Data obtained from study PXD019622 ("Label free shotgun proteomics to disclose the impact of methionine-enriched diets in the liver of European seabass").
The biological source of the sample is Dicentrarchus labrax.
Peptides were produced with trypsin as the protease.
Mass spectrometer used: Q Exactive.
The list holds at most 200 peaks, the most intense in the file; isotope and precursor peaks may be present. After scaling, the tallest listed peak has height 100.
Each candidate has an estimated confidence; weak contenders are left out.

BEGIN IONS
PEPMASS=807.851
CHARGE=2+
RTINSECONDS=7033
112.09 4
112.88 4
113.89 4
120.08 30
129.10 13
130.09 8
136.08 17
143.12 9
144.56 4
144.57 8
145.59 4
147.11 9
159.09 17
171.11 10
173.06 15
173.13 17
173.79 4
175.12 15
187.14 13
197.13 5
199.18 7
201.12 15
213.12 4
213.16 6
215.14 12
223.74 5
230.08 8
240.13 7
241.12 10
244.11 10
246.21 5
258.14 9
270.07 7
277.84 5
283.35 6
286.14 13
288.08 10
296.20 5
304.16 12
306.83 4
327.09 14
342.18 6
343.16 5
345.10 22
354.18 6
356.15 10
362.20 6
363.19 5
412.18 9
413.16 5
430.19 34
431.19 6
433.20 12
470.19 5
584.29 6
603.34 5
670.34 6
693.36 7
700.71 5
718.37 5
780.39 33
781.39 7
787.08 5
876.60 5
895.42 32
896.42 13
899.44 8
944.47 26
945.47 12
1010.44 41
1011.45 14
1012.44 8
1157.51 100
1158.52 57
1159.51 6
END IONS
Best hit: GDDGIFDDSFIEER [near certain]
Mods: none | Formula: C69H99N17O28 | Calculated mass: 1613.6845 Da | Explained intensity: 54% | Cleavages seen: 11 of 13 | Order not fixed by the main ion series: G1-D2, F10-I11
What each peak is:
y1: 175.12
y2: 304.16
y3: 433.20
y5: 693.36
y6: 780.39
y7: 895.42
y8: 1010.44
y9: 1157.51
b2: 173.06
b3: 288.08
b4: 345.10
b3-H2O: 270.07
b4-H2O: 327.09
GI-CO internal: 143.12
GI internal: 171.11
DGI internal: 286.14
imm(R-NH3): 112.09
imm(F): 120.08
y6 13C: 781.39
y7 13C: 896.42
y8 13C: 1011.45
y8 13C2: 1012.44
y9 13C: 1158.52
y9 13C2: 1159.51